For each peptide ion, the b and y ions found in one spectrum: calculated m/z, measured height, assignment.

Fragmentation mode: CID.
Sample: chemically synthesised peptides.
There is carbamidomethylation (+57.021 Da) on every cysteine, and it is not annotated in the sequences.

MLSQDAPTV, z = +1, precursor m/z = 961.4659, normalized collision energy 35
316.187, 0.155 <y3>; 332.164, 0.020 <b3>; 387.224, 0.114 <y4>; 460.222, 0.047 <b4>; 502.251, 0.026 <y5>
575.249, 0.129 <b5>; 630.309, 0.073 <y6>; 646.286, 1.000 <b6>; 717.341, 0.266 <y7>; 743.339, 0.059 <b7>
830.425, 0.010 <y8>; 844.387, 0.238 <b8>

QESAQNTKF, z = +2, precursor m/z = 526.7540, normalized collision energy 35
166.086, 0.188 <y1>; 255.140, 0.004 <y4^2+>; 258.108, 0.056 <b2>; 294.181, 0.141 <y2>; 345.140, 0.020 <b3>
395.229, 0.097 <y3>; 398.203, 0.092 <y7^2+>; 416.178, 0.027 <b4>; 444.215, 0.094 <b8^2+>; 462.725, 0.011 <y8^2+>
509.272, 1.000 <y4>; 544.236, 0.022 <b5>; 637.330, 0.149 <y5>; 658.279, 0.015 <b6>; 708.367, 0.099 <y6>
759.327, 0.053 <b7>; 795.400, 0.185 <y7>; 887.422, 0.018 <b8>; 924.442, 0.020 <y8>

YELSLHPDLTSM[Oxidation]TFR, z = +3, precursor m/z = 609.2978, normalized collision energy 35
175.119, 0.001 <y1>; 212.121, 0.001 <y3^2+>; 285.639, 0.001 <y4^2+>; 293.113, 0.118 <b2>; 322.187, 0.003 <y2>
329.155, 0.003 <y5^2+>; 372.190, 0.002 <b6^2+>; 379.679, 0.006 <y6^2+>; 406.197, 0.014 <b3>; 423.235, 0.009 <y3>
436.221, 0.002 <y7^2+>; 478.230, 0.005 <b8^2+>; 493.229, 0.004 <b4>; 534.772, 0.006 <b9^2+>; 542.261, 0.061 <y9^2+>
570.270, 0.014 <y4>; 585.295, 0.019 <b10^2+>; 657.302, 0.018 <y5>; 667.332, 0.019 <y11^2+>; 702.329, 0.005 <b12^2+>
710.848, 0.181 <y12^2+>; 743.372, 0.024 <b6>; 752.853, 0.001 <b13^2+>; 758.350, 0.071 <y6>; 767.390, 1.000 <y13^2+>
826.387, 0.002 <b14^2+>; 840.425, 0.002 <b7>; 871.434, 0.009 <y7>; 955.452, 0.003 <b8>; 986.461, 0.003 <y8>
1068.536, 0.003 <b9>; 1083.514, 0.028 <y9>; 1169.584, 0.001 <b10>; 1220.573, 0.001 <y10>; 1256.616, 0.001 <b11>

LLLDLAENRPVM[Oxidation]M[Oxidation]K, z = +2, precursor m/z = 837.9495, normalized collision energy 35
294.148, 0.108 <y2>; 340.259, 0.059 <b3>; 441.184, 0.115 <y3>; 454.228, 0.122 <y7^2+>; 455.286, 0.386 <b4>
540.252, 0.180 <y4>; 554.268, 0.069 <y9^2+>; 568.327, 0.194 <b10^2+>; 568.370, 0.194 <b5>; 610.810, 0.452 <y10^2+>
637.305, 0.611 <y5>; 639.408, 0.187 <b6>; 668.323, 0.245 <y11^2+>; 691.379, 0.286 <b12^2+>; 724.865, 0.508 <y12^2+>
764.897, 0.271 <b13^2+>; 768.450, 0.250 <b7>; 781.407, 0.216 <y13^2+>; 793.406, 0.597 <y6>; 882.493, 0.105 <b8>
907.449, 0.661 <y7>; 1036.491, 0.457 <y8>; 1038.594, 1.000 <b9>; 1107.529, 0.531 <y9>; 1220.613, 0.149 <y10>
1234.715, 0.344 <b11>; 1335.640, 0.103 <y11>; 1381.751, 0.245 <b12>; 1448.724, 0.104 <y12>; 1528.786, 0.147 <b13>

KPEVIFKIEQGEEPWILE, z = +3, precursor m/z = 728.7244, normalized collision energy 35
226.155, 0.001 <b2>; 261.145, 0.068 <y2>; 284.179, 0.001 <b5^2+>; 355.198, 0.001 <b3>; 374.229, 0.013 <y3>
421.760, 0.001 <b7^2+>; 454.266, 0.002 <b4>; 478.302, 0.001 <b8^2+>; 542.824, 0.005 <b9^2+>; 560.308, 0.002 <y4>
567.350, 0.003 <b5>; 606.853, 0.005 <b10^2+>; 635.364, 0.005 <b11^2+>; 657.361, 0.042 <y5>; 699.885, 0.035 <b12^2+>
714.419, 0.007 <b6>; 735.877, 0.002 <y12^2+>; 764.406, 0.108 <b13^2+>; 786.403, 0.008 <y6>; 809.412, 0.001 <y13^2+>
842.513, 0.001 <b7>; 905.972, 0.202 <b15^2+>; 915.446, 0.001 <y7>; 915.488, 0.001 <y15^2+>; 955.598, 0.010 <b8>
962.514, 1.000 <b16^2+>; 972.467, 0.003 <y8>; 980.009, 0.001 <y16^2+>; 1019.056, 0.270 <b17^2+>; 1028.536, 0.004 <y17^2+>
1084.640, 0.001 <b9>; 1100.526, 0.001 <y9>; 1212.699, 0.002 <b10>; 1229.568, 0.001 <y10>; 1342.652, 0.001 <y11>
1398.763, 0.001 <b12>; 1470.747, 0.001 <y12>; 1527.805, 0.001 <b13>

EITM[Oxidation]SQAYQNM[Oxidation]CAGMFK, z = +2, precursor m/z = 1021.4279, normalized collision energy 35
294.181, 0.044 <y2>; 344.182, 0.031 <b3>; 425.222, 0.090 <y3>; 482.243, 0.420 <y4>; 491.217, 0.059 <b4>
553.280, 0.197 <y5>; 578.249, 0.098 <b5>; 706.308, 0.123 <b6>; 713.311, 0.415 <y6>; 776.323, 0.138 <y13^2+>
777.345, 0.297 <b7>; 849.841, 0.247 <y14^2+>; 860.346, 0.276 <y7>; 900.365, 0.608 <y15^2+>; 940.408, 0.396 <b8>
974.389, 0.755 <y8>; 1068.467, 0.259 <b9>; 1102.448, 0.848 <y9>; 1182.510, 0.048 <b10>; 1265.511, 1.000 <y10>
1329.545, 0.106 <b11>; 1336.548, 0.662 <y11>; 1464.607, 0.072 <y12>; 1489.576, 0.035 <b12>; 1551.639, 0.171 <y13>
1560.613, 0.033 <b13>; 1617.634, 0.031 <b14>; 1748.675, 0.039 <b15>; 1895.743, 0.119 <b16>

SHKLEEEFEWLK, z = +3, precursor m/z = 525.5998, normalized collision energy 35
177.100, 0.002 <b3^2+>; 225.098, 0.154 <b2>; 260.197, 0.069 <y2>; 288.163, 0.020 <y4^2+>; 298.164, 0.044 <b5^2+>
353.193, 0.068 <b3>; 361.697, 0.082 <y5^2+>; 362.685, 0.117 <b6^2+>; 426.219, 1.000 <y6^2+>; 427.206, 0.199 <b7^2+>
446.276, 0.215 <y3>; 466.277, 0.072 <b4>; 490.740, 0.134 <y7^2+>; 500.740, 0.114 <b8^2+>; 555.261, 0.021 <y8^2+>
565.262, 0.095 <b9^2+>; 575.319, 0.238 <y4>; 595.320, 0.108 <b5>; 658.301, 0.195 <b10^2+>; 675.851, 0.605 <y10^2+>
714.843, 0.322 <b11^2+>; 722.387, 0.346 <y5>; 724.362, 0.093 <b6>; 851.430, 0.256 <y6>; 853.405, 0.068 <b7>
980.472, 0.066 <y7>; 1000.473, 0.014 <b8>; 1129.516, 0.028 <b9>; 1222.599, 0.009 <y9>; 1315.595, 0.003 <b10>

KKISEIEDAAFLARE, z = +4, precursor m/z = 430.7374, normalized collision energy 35
124.099, 0.001 <b3^3+>; 129.102, 0.019 <b2^2+>; 148.060, 0.095 <y1>; 153.109, 0.001 <b4^3+>; 188.103, 0.013 <y3^2+>
196.123, 0.001 <b5^3+>; 229.160, 0.007 <b4^2+>; 244.645, 0.146 <y4^2+>; 257.197, 0.003 <b2>; 276.832, 0.021 <b7^3+>
293.682, 0.003 <b5^2+>; 304.162, 0.058 <y2>; 315.175, 0.017 <b8^3+>; 318.179, 0.505 <y5^2+>; 338.854, 0.028 <b9^3+>
353.698, 0.037 <y6^2+>; 362.533, 0.089 <b10^3+>; 370.281, 0.005 <b3>; 375.199, 0.602 <y3>; 389.216, 0.020 <y7^2+>
411.556, 0.101 <b11^3+>; 449.250, 0.345 <b12^3+>; 457.313, 0.005 <b4>; 472.258, 0.054 <b8^2+>; 472.929, 0.077 <b13^3+>
488.283, 0.417 <y4>; 507.777, 0.288 <b9^2+>; 511.251, 0.006 <y9^2+>; 524.963, 0.093 <b14^3+>; 531.282, 0.015 <y14^3+>
543.295, 1.000 <b10^2+>; 567.793, 0.007 <y10^2+>; 586.356, 0.017 <b5>; 616.830, 0.826 <b11^2+>; 632.314, 0.008 <y11^2+>
635.351, 0.162 <y5>; 673.372, 0.032 <b12^2+>; 699.440, 0.004 <b6>; 706.388, 0.005 <y6>; 732.372, 0.007 <y13^2+>
777.425, 0.001 <y7>; 786.941, 0.001 <b14^2+>; 796.420, 0.001 <y14^2+>; 828.483, 0.002 <b7>; 943.509, 0.001 <b8>
1014.547, 0.001 <b9>; 1085.584, 0.001 <b10>

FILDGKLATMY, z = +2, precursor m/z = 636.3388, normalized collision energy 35
182.081, 0.019 <y1>; 261.160, 0.332 <b2>; 313.122, 0.099 <y2>; 374.244, 0.082 <b3>; 392.207, 0.003 <y7^2+>
394.239, 0.001 <b7^2+>; 414.169, 0.100 <y3>; 429.758, 0.002 <b8^2+>; 449.721, 0.002 <y8^2+>; 480.282, 0.024 <b9^2+>
485.206, 0.026 <y4>; 489.271, 0.125 <b4>; 506.263, 0.101 <y9^2+>; 545.802, 0.180 <b10^2+>; 546.292, 0.180 <b5>
562.805, 0.015 <y10^2+>; 598.291, 0.036 <y5>; 674.387, 0.037 <b6>; 726.385, 0.027 <y6>; 783.407, 0.205 <y7>
787.471, 0.048 <b7>; 858.508, 0.223 <b8>; 898.434, 0.370 <y8>; 959.556, 0.213 <b9>; 1011.518, 1.000 <y9>
1090.597, 0.177 <b10>; 1124.602, 0.007 <y10>

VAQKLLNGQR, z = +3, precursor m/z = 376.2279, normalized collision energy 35
171.113, 0.202 <b2>; 175.119, 0.009 <y1>; 180.603, 0.003 <y3^2+>; 214.137, 0.002 <b4^2+>; 237.625, 0.020 <y4^2+>
270.679, 0.003 <b5^2+>; 294.167, 0.011 <y5^2+>; 299.171, 0.024 <b3>; 303.178, 0.012 <y2>; 327.221, 0.053 <b6^2+>
350.709, 0.009 <y6^2+>; 360.199, 0.081 <y3>; 384.242, 0.005 <b7^2+>; 412.753, 0.002 <b8^2+>; 414.756, 0.123 <y7^2+>
427.266, 0.006 <b4>; 474.242, 0.106 <y4>; 478.785, 1.000 <y8^2+>; 514.304, 0.726 <y9^2+>; 540.350, 0.016 <b5>
587.326, 0.016 <y5>; 653.434, 0.016 <b6>; 700.410, 0.021 <y6>; 767.477, 0.002 <b7>; 828.505, 0.003 <y7>

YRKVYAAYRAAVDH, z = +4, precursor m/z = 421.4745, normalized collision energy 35
136.055, 0.099 <y2^2+>; 150.094, 0.001 <b3^3+>; 156.077, 0.143 <y1>; 160.589, 0.001 <b2^2+>; 183.117, 0.002 <b4^3+>
185.590, 0.001 <y3^2+>; 223.454, 0.001 <y6^3+>; 224.637, 0.018 <b3^2+>; 237.471, 0.003 <b5^3+>; 256.627, 0.011 <y5^2+>
261.150, 0.053 <b6^3+>; 271.104, 0.053 <y2>; 274.171, 0.152 <b4^2+>; 284.829, 0.001 <b7^3+>; 301.487, 0.003 <y8^3+>
320.172, 0.039 <b2>; 325.167, 0.013 <y9^3+>; 334.677, 0.013 <y6^2+>; 339.184, 0.004 <b8^3+>; 355.703, 0.119 <b5^2+>
370.172, 0.029 <y3>; 379.521, 0.088 <y10^3+>; 391.217, 0.151 <b9^3+>; 391.221, 0.151 <b6^2+>; 414.896, 0.001 <b10^3+>
416.209, 0.001 <y7^2+>; 426.740, 0.022 <b7^2+>; 438.575, 0.051 <b11^3+>; 441.209, 0.019 <y4>; 448.267, 0.221 <b3>
451.728, 0.581 <y8^2+>; 455.242, 0.015 <y12^3+>; 471.598, 0.043 <b12^3+>; 487.246, 1.000 <y9^2+>; 507.276, 0.020 <y13^3+>
508.272, 0.014 <b8^2+>; 512.246, 0.035 <y5>; 547.335, 0.140 <b4>; 568.778, 0.366 <y10^2+>; 586.322, 0.007 <b9^2+>
618.312, 0.065 <y11^2+>; 621.841, 0.008 <b10^2+>; 657.359, 0.036 <b11^2+>; 668.347, 0.005 <y6>; 682.359, 0.010 <y12^2+>
706.893, 0.048 <b12^2+>; 710.398, 0.022 <b5>; 764.407, 0.002 <b13^2+>; 781.436, 0.009 <b6>; 831.411, 0.007 <y7>
852.473, 0.004 <b7>; 902.448, 0.009 <y8>; 973.485, 0.002 <y9>; 1015.536, 0.001 <b8>; 1136.548, 0.001 <y10>